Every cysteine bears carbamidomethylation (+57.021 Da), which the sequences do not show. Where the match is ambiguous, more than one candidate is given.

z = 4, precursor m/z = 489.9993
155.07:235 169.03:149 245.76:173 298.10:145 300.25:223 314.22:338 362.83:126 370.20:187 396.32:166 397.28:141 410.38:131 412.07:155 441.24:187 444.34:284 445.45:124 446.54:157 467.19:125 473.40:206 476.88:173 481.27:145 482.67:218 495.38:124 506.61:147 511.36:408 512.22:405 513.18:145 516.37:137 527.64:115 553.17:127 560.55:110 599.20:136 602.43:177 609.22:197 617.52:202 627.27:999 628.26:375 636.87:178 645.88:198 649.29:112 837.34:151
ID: HR[+10.0083]ADHPPAEVTSHAASGAK[+8.0142]
Probability correct: 0.99
PTMs: a heavy SILAC label on R2 and a heavy SILAC label on K19; Precursor mass error: +0.0 ppm; Explained intensity: 56%; Bonds covered: 10 of 18; Source protein: LIM domain and actin-binding protein 1 (LIMA1, Q9UHB6); Location: 99-117; Neutral mass: 1955.968 Da; Order not shown by the fragments: H1-D4, P7-E9, T11-S12, S16-A18
Fragment ions: 627.27 (b5), 511.36 (b9(2+)), 512.22 (y6), 628.26 (b5 M+1), 314.22 (b5(2+)), 155.07 (y1), 617.52 (y13(2+)), 645.88 (b12-H2O(2+)), 609.22 (b5-H2O), 441.24 (y5), 370.20 (y4), 602.43 (b11-H2O(2+)), 245.76 (b4(2+)), 837.34 (y9), 513.18 (y6 M+1), 362.83 (b6(2+)), 649.29 (y7)

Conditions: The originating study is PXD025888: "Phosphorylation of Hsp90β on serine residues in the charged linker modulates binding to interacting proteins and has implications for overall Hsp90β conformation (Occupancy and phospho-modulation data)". Sample organism: Homo sapiens. These spectra were measured on Orbitrap Fusion. MS2 resolution: low (0.5 m/z tolerance).